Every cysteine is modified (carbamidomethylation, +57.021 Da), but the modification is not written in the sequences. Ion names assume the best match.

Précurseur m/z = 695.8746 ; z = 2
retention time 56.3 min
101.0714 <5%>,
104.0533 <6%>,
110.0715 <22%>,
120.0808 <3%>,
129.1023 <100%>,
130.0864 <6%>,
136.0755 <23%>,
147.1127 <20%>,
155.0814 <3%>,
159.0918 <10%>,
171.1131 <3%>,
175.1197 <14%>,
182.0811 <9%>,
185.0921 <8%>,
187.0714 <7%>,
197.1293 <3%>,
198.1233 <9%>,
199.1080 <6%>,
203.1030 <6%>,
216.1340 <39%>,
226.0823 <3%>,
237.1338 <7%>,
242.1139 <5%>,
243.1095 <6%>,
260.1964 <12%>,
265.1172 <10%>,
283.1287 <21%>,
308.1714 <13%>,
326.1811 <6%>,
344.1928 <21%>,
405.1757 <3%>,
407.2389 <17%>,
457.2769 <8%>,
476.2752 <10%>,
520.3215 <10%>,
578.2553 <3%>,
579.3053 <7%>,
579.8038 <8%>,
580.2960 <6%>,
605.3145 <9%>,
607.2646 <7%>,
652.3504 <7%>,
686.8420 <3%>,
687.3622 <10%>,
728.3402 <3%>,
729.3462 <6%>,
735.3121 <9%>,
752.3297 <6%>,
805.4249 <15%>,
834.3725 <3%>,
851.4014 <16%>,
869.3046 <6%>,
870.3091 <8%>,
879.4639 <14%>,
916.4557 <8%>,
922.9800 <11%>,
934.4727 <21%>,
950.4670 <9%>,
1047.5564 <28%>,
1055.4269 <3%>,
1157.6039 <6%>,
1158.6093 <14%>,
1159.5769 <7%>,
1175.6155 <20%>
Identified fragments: 101.07 Q immonium; 129.10 y1-H2O; 130.09 y1-NH3; 147.11 y1; 198.12 b2-H2O; 199.11 b2-NH3; 216.13 b2; 260.20 y2; 326.18 b3-H2O; 344.19 b3; 457.28 b4; 476.28 y4; 579.31 y10-H2O++; 579.80 y10-NH3++; 605.31 y5; 687.36 b6; 805.42 y7; 916.46 y8-H2O; 934.47 y8; 1047.56 y9; 1157.60 y10-H2O; 1175.62 y10
Peptide: SKQLETVESELK
ID confidence: confident
Other contenders: none found
Modifications: none; Elemental formula: C59H103N15O23; Calculated monoisotopic mass: 1389.7351 Da; Precursor error: -0.3 ppm; Explained intensity: 51%; Bond coverage: 9 of 11; Source protein: Oligomycin sensitivity conferral protein (NEMVEDRAFT_v1g94346, A7RV43); Residues: 51-62; Species: Nematostella vectensis

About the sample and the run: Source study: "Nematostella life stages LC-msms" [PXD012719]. Sample organism: Nematostella vectensis. The sample was digested using trypsin. MS instrument: Q Exactive | fragmentation: HCD.